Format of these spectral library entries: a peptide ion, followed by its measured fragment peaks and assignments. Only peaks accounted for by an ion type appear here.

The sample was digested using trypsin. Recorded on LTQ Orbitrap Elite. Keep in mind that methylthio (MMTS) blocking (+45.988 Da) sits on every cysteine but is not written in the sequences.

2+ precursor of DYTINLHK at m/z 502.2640
110.071 32 immonium H
130.086 23 y1-NH3
136.075 87 immonium Y
147.112 51 y1
187.142 44 internal TI-CO
215.138 22 internal TI
228.134 10 internal IN
251.102 999 a2
266.161 50 y2-H2O
279.097 186 b2
284.171 173 y2
329.182 35 internal TIN
354.213 44 y6-H2O(2+)
365.193 31 internal NLH
380.145 81 b3
397.255 46 y3
435.745 45 y7-H2O(2+)
444.750 77 y7(2+)
475.221 23 b4-H2O
478.277 25 internal INLH
493.258 120 precursor-H2O(2+)
511.299 214 y4
624.383 252 y5
702.345 14 b6-H2O
707.419 52 y6-H2O
725.431 655 y6
857.418 13 b7
How sure: 0.99

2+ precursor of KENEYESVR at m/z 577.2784
175.118 107 y1
240.133 215 b2-H2O
258.145 82 b2
274.185 20 y2
355.154 61 b3-NH3
361.218 126 y3
484.203 42 b4-NH3
490.260 147 y4
501.228 41 b4
568.765 845 precursor-NH3(2+)
636.296 16 y5-NH3
653.325 329 y5
764.355 31 y6-H2O
782.369 193 y6
793.338 39 b6
862.351 25 b7-H2O
879.383 64 y7-NH3
896.411 933 y7
979.440 33 b8
1007.438 93 y8-H2O
1025.453 999 y8
How sure: 0.99